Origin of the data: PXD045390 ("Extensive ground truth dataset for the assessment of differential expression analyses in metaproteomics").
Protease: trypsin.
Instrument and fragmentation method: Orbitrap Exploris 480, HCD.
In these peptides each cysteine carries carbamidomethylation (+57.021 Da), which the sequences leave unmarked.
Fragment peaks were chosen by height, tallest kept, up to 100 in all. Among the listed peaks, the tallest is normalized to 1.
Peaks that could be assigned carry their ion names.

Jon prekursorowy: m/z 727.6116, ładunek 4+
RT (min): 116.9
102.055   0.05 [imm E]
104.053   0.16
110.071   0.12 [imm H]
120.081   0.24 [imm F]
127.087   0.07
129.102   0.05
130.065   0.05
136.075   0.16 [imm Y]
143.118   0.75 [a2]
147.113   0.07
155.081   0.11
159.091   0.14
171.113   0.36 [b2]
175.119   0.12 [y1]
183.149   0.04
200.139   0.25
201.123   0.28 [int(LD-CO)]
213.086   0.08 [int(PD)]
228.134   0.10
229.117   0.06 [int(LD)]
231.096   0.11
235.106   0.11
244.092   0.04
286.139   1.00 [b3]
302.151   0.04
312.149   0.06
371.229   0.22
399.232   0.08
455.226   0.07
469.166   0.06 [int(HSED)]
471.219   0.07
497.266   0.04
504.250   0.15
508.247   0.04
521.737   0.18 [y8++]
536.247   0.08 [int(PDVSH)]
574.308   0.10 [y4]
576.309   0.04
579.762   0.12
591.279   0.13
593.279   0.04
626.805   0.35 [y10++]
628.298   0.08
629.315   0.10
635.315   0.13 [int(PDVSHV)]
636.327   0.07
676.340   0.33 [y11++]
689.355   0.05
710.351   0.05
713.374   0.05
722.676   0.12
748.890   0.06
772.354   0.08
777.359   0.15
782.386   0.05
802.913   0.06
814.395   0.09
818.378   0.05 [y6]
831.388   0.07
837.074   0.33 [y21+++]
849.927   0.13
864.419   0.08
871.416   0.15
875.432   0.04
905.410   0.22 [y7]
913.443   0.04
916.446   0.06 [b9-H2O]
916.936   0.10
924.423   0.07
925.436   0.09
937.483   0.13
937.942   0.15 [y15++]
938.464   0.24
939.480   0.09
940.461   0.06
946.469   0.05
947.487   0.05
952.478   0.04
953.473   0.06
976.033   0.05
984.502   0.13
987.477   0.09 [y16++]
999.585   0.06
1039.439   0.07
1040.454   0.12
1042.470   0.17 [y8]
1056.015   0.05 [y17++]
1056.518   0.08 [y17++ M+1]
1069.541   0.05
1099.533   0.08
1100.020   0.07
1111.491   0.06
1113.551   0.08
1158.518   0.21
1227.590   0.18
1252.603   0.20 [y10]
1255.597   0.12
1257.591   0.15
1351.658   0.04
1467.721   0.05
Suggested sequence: GLDIPDVSHVFNFDVPIHSEDYVHR
Confidence in the match: fairly high, 90%
Modifications: none | Chemical formula: C132H191N35O40 | Theoretical neutral mass: 2906.3988 Da | Precursor mass error: +6.4 ppm | Intensity explained: 48% | Bonds covered: 13 of 24 | Residues whose order the peaks leave open: G1-L2, P5-S8, F11-D14, P16-I17, E20-D21, Y22-H24